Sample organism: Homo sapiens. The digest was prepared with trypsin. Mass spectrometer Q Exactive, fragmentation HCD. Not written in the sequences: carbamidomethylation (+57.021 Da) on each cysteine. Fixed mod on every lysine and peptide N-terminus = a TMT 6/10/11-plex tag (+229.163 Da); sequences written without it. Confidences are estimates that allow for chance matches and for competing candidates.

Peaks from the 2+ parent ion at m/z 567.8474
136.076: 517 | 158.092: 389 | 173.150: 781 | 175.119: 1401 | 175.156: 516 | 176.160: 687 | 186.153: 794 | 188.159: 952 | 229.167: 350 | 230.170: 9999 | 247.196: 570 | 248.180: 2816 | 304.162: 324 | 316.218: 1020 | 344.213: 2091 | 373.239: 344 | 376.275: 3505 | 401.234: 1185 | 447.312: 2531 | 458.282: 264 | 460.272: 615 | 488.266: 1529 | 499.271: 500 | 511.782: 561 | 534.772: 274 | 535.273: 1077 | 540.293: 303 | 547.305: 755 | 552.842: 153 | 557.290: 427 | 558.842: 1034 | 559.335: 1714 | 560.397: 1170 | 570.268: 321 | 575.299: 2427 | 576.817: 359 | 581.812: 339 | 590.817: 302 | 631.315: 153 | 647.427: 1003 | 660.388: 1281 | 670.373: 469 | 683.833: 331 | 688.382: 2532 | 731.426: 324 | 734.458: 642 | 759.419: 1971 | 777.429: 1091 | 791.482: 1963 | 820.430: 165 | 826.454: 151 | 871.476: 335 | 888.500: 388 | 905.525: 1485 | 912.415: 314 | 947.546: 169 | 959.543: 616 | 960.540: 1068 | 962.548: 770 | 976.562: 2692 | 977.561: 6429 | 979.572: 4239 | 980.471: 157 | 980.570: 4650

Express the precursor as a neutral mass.
1133.680 Da, where the mass equals 2 times (m/z − 1.00728).

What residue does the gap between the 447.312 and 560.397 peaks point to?
Delta = 113.085; match: leucine or isoleucine (L/I) (residue mass 113.084).

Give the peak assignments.
376.275	y1 +K
447.312	y2 +A
560.397	y3 +L
647.427	y4 +S
734.458	y5 +S
791.482	y6 +G
344.213	b1 +N
401.234	b2 +G
488.266	b3 +S
575.299	b4 +S
688.382	b5 +L
759.419	b6 +A
557.290	b4-H2O
670.373	b5-H2O
316.218	a1
373.239	a2
460.272	a3
547.305	a4
660.388	a5
731.426	a6
558.842	precursor-H2O^2
559.335	precursor-NH3^2
230.170	whole tag

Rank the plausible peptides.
{"NGSSLAK": "almost certain"}

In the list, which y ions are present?
y1, y2, y3, y4, y5 and y6.